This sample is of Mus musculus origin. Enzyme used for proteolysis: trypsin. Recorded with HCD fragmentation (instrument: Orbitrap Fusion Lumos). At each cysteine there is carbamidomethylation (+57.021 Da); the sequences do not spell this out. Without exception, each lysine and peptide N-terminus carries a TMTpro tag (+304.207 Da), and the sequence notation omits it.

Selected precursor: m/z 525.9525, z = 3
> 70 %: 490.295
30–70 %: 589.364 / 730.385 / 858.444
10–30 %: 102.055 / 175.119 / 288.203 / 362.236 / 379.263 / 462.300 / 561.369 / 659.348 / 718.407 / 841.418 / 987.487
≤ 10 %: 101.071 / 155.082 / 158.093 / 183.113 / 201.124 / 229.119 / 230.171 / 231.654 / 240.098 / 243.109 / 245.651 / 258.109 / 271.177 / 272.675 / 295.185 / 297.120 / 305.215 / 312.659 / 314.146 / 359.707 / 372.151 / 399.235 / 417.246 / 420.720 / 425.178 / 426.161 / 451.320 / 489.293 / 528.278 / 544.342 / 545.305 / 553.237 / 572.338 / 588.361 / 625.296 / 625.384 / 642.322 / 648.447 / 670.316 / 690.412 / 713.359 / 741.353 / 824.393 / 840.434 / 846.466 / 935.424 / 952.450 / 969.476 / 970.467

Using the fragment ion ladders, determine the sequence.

Neutral precursor mass: 1574.836 Da, from m/z 525.9525 at charge 3+.

The y series is read from the C-terminus and starts from water plus a proton (19.018):
y1 175.119: +156.101 = R
y2 288.203: +113.084 = L/I
y3 417.246: +129.043 = E
y4 545.305: +128.059 = Q
y5 659.348: +114.043 = N
y6 730.385: +71.037 = A
y7 858.444: +128.059 = Q
y8 987.487: +129.043 = E
What remains between the final y ion and the whole peptide (MH+)? 588.36 = a mass that would fit Q + R, after taking off the terminal +304.21

b ions in order from the N-terminus, measured from a proton (1.007):
b1 362.236: +361.229 = G with the terminal +304.21
b2 490.295: +128.059 = Q
b3 589.364: +99.069 = V
b4 718.407: +129.043 = E
b5 846.466: +128.059 = Q

The peptide that matches is GQVEQANQELR, with a calculated mass of 1574.834 Da. The masses do not tell L from I, so that choice is not read from the ladders.

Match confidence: near certain
Annotated peaks:
  101.07 immonium Q
  102.06 immonium E
  158.09 y(1)-NH3
  175.12 y(1)
  201.12 internal VE-CO
  229.12 internal VE
  240.10 internal EQ-H2O
  243.11 internal NQ
  258.11 internal EQ
  271.18 y(2)-NH3
  288.20 y(2)
  305.22 whole tag
  314.15 internal QAN
  362.24 b(1)
  372.15 internal NQE
  399.24 y(3)-H2O
  417.25 y(3)
  420.72 y(7)-H2O^2
  462.30 a(2)
  490.30 b(2)
  528.28 y(4)-NH3
  545.31 y(4)
  561.37 a(3)
  572.34 b(3)-NH3
  589.36 b(3)
  642.32 y(5)-NH3
  659.35 y(5)
  690.41 a(4)
  713.36 y(6)-NH3
  718.41 b(4)
  730.39 y(6)
  840.43 y(7)-H2O
  841.42 y(7)-NH3
  846.47 b(5)
  858.44 y(7)
  969.48 y(8)-H2O
  970.47 y(8)-NH3
  987.49 y(8)